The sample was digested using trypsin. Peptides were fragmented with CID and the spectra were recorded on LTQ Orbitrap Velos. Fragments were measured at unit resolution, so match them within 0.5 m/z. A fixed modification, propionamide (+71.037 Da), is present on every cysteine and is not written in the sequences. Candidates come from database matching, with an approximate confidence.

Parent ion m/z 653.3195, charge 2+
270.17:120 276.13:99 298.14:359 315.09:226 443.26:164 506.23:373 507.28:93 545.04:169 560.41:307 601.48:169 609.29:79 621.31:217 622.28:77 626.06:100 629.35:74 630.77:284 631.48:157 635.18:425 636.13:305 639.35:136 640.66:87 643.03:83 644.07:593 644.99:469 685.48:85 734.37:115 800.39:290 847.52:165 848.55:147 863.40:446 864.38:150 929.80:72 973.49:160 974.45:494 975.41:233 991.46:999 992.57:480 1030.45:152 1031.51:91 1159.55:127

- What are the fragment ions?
  276.13 = y2 | 298.14 = b2-NH3 | 315.09 = b2 | 443.26 = b3 | 506.23 = y4 | 507.28 = y4 iso1 | 560.41 = y9 2+ | 621.31 = y5 | 622.28 = y5 iso1 | 644.07 = p-H2O 2+ | 685.48 = b5 | 734.37 = y6 | 800.39 = b6 | 863.40 = y7 | 864.38 = y7 iso1 | 973.49 = y8-H2O | 974.45 = y8-NH3 | 975.41 = y8-NH3 iso1 | 991.46 = y8 | 992.57 = y8 iso1 | 1030.45 = b8 | 1031.51 = b8 iso1 | 1159.55 = b9

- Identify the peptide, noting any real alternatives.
  WKQEIDTEEK
Estimated confidence: 0.99
Other possibilities: none close

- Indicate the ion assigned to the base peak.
  m/z 991.46 corresponds to y8, i.e. the last 8 residues (QEIDTEEK), charge 1+.